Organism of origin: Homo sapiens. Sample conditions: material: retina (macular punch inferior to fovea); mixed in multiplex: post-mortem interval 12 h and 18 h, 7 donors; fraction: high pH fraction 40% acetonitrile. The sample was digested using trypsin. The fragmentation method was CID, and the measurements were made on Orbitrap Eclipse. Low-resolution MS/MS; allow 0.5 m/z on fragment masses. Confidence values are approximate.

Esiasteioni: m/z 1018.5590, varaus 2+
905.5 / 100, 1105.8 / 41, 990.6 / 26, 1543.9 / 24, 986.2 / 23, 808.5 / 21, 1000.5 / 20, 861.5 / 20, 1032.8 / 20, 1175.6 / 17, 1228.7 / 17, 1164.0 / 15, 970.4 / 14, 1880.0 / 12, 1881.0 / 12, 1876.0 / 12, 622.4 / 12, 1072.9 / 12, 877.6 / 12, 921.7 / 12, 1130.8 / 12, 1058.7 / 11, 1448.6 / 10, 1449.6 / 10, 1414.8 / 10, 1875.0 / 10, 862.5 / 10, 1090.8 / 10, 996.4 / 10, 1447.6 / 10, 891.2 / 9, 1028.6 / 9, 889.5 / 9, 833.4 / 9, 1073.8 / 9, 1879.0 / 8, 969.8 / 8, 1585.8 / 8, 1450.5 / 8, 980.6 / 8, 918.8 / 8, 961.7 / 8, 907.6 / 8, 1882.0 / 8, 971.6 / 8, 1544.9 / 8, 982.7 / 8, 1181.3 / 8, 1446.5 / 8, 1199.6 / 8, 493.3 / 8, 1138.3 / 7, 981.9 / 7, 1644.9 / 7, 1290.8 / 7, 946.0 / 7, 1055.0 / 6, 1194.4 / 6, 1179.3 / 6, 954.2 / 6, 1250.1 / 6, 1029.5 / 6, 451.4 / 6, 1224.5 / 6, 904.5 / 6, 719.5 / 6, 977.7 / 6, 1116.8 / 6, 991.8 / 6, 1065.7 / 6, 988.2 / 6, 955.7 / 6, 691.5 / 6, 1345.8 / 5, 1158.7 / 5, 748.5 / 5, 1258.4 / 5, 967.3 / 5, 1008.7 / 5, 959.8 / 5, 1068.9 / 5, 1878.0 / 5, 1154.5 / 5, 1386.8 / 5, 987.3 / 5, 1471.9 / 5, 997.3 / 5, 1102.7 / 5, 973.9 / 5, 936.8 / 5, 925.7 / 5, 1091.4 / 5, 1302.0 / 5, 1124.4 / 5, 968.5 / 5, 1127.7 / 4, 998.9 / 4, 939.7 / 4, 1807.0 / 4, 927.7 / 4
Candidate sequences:
1. [TMTpro]-STPTGLFGYWGNK[TMTpro], confident, 99%
Modified residues: a TMTpro tag on the N-terminus and a TMTpro tag on K13; Elemental formula: C83[13C]14H144N18[15N]4O25; Calculated mass: 2035.1024 Da; Explained intensity: 28%; Backbone bonds with an ion: 11 of 12; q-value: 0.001; Protein match: Inositol polyphosphate 5-phosphatase K (INPP5K, Q9BT40); Location: 117-129; Residues the ladder does not order: P3-T4
Peak labels: y1 (451.4), b2 (493.3), y3 (622.4), b4 (691.5), b5 (748.5), y4 (808.5), b6 (861.5), b6 iso1 (862.5), y5 (971.6), a7 (980.6), b7-H2O (990.6), b7-H2O iso1 (991.8), b7 (1008.7), y6 (1028.6), y6 iso1 (1029.5), b8 (1065.7), y7-NH3 (1158.7), y7 (1175.6), b9 (1228.7), y9 (1345.8), a10 (1386.8), b10 (1414.8), b11 (1471.9), y11 (1543.9), y11 iso1 (1544.9), b12 (1585.8), y12 (1644.9)